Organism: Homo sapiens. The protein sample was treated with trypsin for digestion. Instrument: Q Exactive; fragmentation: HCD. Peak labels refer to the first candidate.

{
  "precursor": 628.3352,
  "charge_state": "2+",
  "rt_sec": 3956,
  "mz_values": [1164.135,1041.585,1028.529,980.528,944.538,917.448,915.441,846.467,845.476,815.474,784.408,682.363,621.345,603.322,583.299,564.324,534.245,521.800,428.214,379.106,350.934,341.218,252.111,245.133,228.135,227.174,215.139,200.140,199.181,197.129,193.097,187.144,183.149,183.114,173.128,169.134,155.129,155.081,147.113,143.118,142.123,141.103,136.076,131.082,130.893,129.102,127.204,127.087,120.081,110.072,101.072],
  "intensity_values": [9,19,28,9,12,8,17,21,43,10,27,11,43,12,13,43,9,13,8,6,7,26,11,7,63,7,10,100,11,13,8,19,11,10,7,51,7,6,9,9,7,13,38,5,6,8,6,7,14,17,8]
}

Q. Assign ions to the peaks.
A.
- 200.140: a2
- 228.135: b2
- 621.345: y7
- 564.324: y6
- 136.076: Imm-Y
- 1028.529: y10
- 784.408: y8
- 341.218: b3
- 915.441: y9
- 199.181: internal-IL-28
- 127.087: internal-GP-28
- 245.133: internal-LM
- 227.174: internal-IL
- 155.129: y1
- 155.081: internal-GP

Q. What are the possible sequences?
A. NILMYGPPGTGK[Label:13C(6)15N(2)] (near certain)

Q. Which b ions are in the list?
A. b2 and b3.